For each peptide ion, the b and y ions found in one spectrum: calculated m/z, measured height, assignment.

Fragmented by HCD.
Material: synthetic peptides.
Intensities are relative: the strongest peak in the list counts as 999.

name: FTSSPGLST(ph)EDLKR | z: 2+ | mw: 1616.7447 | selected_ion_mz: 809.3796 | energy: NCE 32
175.119 : 220 y1
249.123 : 490 b2
303.214 : 70 y2
416.298 : 200 y3
423.187 : 50 b4
531.325 : 110 y4
598.290 : 999 y10^2+
641.806 : 200 y11^2+
660.367 : 230 y5
685.322 : 140 y12^2+
690.346 : 40 b7
735.845 : 50 y13^2+
928.414 : 190 y7
1041.498 : 70 y8
1195.572 : 579 y10
1282.604 : 50 y11
1369.636 : 130 y12

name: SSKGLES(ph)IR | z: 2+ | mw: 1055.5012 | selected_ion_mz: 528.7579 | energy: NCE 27
175.071 : 150 b2
175.119 : 320 y1
288.203 : 719 y2
303.166 : 210 b3
360.188 : 170 b4
441.726 : 949 y7^2+
455.201 : 170 y3
473.272 : 310 b5
485.242 : 270 y8^2+
584.244 : 100 y4
602.314 : 110 b6
697.328 : 140 y5
754.349 : 999 y6
769.313 : 20 b7
882.444 : 140 y7

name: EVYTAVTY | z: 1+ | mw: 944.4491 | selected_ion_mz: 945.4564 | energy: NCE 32
229.118 : 999 b2
283.129 : 532 y2
392.182 : 628 b3
493.229 : 467 b4
564.266 : 806 b5

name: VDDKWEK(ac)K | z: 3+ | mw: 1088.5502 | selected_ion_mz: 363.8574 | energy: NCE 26
147.113 : 120 y1
215.103 : 40 b2
317.218 : 330 y2
380.721 : 280 y5^2+
438.235 : 440 y6^2+
446.261 : 150 y3
495.748 : 999 y7^2+
632.340 : 470 y4
760.435 : 60 y5